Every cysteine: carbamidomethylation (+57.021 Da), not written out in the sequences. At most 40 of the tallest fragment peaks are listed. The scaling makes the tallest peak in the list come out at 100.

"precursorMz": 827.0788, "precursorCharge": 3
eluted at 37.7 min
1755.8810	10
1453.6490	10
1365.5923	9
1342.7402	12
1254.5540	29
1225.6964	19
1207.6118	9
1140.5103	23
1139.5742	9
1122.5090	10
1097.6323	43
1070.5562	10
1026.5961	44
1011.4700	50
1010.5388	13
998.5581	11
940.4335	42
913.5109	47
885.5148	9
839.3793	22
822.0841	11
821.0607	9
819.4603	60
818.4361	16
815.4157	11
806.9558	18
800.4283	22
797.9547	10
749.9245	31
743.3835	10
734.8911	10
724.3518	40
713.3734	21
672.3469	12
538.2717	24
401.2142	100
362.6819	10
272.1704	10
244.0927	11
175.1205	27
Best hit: TTAIREQLLAQNEATDWHPER
Conf.: very high
Next best: nothing close
Chemical formula: C106H167N33O36 | Monoisotopic mass: 2478.2251 Da | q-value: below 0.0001 | Species: Frankia alni | Observed mass: 2478.215 Da | Order taken from the database: T1-R5, E6-Q7, P19-E20
Marked peaks: 175.1205 -> y1+; 244.0927 -> internal-NE; 272.1704 -> b5++; 362.6819 -> y5++; 401.2142 -> y3+; 538.2717 -> y4+; 724.3518 -> y5+; 734.8911 -> b13++; 800.4283 -> b7+; 839.3793 -> y6+; 885.5148 -> a8+; 913.5109 -> b8+; 940.4335 -> y7+; 1011.4700 -> y8+; 1026.5961 -> b9+; 1097.6323 -> b10+; 1122.5090 -> y9-H2O+; 1140.5103 -> y9+; 1225.6964 -> b11+; 1254.5540 -> y10+; 1365.5923 -> y11-NH3+; 1453.6490 -> y12+; 1755.8810 -> b16+

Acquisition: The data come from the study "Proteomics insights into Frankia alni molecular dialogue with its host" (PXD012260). Source species: Frankia alni ACN14a. Sample conditions: strain: ACN14a. Protein cleavage by trypsin. MS/MS acquired on Q Exactive.